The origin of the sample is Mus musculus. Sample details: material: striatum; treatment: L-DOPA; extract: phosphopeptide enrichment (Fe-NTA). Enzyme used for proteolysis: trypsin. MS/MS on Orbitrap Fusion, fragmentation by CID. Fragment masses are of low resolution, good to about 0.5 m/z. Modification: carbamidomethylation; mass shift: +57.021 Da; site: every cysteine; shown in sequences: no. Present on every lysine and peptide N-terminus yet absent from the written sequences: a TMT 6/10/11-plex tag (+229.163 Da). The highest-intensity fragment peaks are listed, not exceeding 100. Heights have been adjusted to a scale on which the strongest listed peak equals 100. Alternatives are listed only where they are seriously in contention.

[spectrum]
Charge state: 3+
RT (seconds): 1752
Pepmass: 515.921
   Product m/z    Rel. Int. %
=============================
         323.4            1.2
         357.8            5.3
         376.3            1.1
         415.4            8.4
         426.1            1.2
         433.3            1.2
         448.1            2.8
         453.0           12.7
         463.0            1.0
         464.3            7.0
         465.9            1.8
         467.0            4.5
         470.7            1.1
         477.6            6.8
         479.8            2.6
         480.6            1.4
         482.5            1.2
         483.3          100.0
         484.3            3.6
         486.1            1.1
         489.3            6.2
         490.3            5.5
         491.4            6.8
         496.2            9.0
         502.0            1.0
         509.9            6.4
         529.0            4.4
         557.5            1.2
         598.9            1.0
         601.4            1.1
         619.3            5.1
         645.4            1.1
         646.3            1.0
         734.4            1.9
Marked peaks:
357.8  b4-H3PO4++
415.4  b5-H3PO4++ or y2-H2O
464.3  b5++
479.8  b6-H3PO4++
483.3  precursor-H3PO4+++
529.0  b6++
619.3  y4
Suggested sequence: RVCS[Phospho]DEGGK
Reliability: 99%
Modified residues: phosphorylation on S4; Calculated mass: 1544.7424 Da; Bond coverage: 2 of 8; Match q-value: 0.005; Measured neutral mass: 1544.741 Da